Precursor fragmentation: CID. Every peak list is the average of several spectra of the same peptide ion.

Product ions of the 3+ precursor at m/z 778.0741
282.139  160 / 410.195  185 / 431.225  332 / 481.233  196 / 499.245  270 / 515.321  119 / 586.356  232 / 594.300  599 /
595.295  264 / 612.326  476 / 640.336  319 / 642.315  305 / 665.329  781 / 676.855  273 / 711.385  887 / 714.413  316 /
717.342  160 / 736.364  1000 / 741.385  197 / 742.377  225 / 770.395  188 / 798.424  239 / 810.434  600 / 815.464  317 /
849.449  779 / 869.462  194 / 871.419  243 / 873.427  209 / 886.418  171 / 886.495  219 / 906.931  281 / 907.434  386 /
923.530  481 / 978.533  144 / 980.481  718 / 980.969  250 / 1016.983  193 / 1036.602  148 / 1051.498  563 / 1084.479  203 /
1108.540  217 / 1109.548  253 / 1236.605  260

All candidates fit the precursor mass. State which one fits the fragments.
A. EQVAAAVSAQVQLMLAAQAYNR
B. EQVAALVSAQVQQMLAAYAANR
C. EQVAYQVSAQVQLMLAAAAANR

B fits best. Matched b and y ions per candidate: 1 for A, 13 for B and 2 for C.

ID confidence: confident
Identified fragments:
ion	m/z
y7	736.364
b7	711.385
y6	665.329
y8	849.449
y9	980.481
y5	594.300
b6	612.326
y4	431.225
b5	499.245
b6-17	595.295
y11	1236.605
y10 iso1	1109.548
b8	798.424
y10	1108.540
b5-18	481.233
b9	869.462
b4-18	410.195